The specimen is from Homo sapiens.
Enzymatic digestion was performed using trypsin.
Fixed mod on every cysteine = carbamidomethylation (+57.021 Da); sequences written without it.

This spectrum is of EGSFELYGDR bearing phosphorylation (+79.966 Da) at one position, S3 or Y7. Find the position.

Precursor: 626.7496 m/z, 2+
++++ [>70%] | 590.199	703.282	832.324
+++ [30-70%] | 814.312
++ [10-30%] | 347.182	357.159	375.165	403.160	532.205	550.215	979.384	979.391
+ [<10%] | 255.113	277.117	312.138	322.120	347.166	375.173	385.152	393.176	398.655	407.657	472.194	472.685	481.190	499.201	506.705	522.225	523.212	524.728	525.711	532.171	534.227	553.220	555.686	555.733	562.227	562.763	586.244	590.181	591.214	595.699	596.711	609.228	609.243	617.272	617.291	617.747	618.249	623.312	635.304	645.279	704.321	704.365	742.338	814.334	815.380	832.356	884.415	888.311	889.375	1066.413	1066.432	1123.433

The modification is assigned to Y7: EGSFELY(+79.97)GDR. For y4 at 590.199, y5 at 703.282 and y6 at 832.324, Y7 gives a match and placement on S3 gives none.

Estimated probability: 99%
Peak labels:
int. FE: 277.117
y3: 347.166
b4-H2O: 403.160
y6-H2O++: 407.657
y7-H2O++: 481.190
b5-H2O: 532.205
b5: 550.215
y9-H2O++: 553.220
y9++: 562.227
y4: 590.199
p-H2O++: 617.747
p-H2O++ isotope: 618.249
y5: 703.282
y6-H2O: 814.312
y6: 832.324
b7-H2O: 888.311
y7: 979.391
y8: 1066.432